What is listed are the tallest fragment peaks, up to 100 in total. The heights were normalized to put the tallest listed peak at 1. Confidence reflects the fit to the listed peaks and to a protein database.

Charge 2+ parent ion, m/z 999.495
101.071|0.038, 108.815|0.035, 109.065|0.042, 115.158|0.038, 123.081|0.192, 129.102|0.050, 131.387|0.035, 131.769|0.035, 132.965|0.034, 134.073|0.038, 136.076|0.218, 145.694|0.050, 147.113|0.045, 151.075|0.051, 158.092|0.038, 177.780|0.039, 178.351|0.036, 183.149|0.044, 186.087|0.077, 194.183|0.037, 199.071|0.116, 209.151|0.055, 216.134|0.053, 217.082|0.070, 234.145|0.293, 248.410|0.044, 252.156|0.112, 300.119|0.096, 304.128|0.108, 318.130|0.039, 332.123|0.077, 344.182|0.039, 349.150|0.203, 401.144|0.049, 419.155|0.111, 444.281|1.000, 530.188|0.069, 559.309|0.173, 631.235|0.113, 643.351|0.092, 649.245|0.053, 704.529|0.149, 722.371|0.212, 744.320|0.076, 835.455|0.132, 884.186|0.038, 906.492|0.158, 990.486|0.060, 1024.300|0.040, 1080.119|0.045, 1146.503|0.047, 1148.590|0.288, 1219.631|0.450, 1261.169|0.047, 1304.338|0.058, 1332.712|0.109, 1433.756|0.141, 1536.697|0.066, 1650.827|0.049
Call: QGYSETLANQALYDPISK - 0.99
Molecular formula: C88H136N22O31
Theoretical neutral mass: 1996.9742 Da
Intensity explained: 71%
Bonds covered: 13 of 17
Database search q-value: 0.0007
Protein match: Slr1102 protein (slr1102, P72746)
Residues: 419-436
Observed mass: 1996.975 Da
Order not shown by the fragments: Q1-G2, S4-E5, N9-Q10, P15-I16
Identified fragments: 444.281 [y4], 1219.631 [y11], 234.145 [y2], 1148.590 [y10], 136.076 [immonium Y], 722.371 [y6], 349.150 [b3], 559.309 [y5], 906.492 [y8], 1433.756 [y13], 835.455 [y7], 199.071 [internal SE-18], 419.155 [b4-17], 1332.712 [y12], 300.119 [internal SET-18], 332.123 [b3-17], 186.087 [b2], 217.082 [internal SE], 1536.697 [b14-18], 990.486 [precursor-18^2], 216.134 [y2-18], 649.245 [b6-17], 129.102 [y1-18], 1146.503 [b11-17], 147.113 [y1], 344.182 [internal ETL], 318.130 [internal SET], 101.071 [a1], 158.092 [a2]

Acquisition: The specimen is from Synechocystis sp. PCC 6803. The study combined ribosome profiling and deep proteomics to identify nested genes in the cyanobacterium Synechocystis sp. PCC 6803. FLAG-tagged proteins, including nested-gene products and their host-gene products, with sfGFP-FLAG as control, were expressed from a rhamnose-inducible plasmid and subjected to anti-FLAG co-immunoprecipitation in triplicate. Recorded for this sample: strain: PCC 6803 wild type; material: cells; genotype: wild type carrying rhamnose-inducible FLAG-tagged protein plasmid; medium: CD medium, high-density cultivation; time: 24 h after rhamnose induction; extract: anti-FLAG co-immunoprecipitation eluate. The proteins underwent trypsin digestion. Data were collected on Q Exactive HF. Charge deconvolution was applied to those fragments whose charge was readable.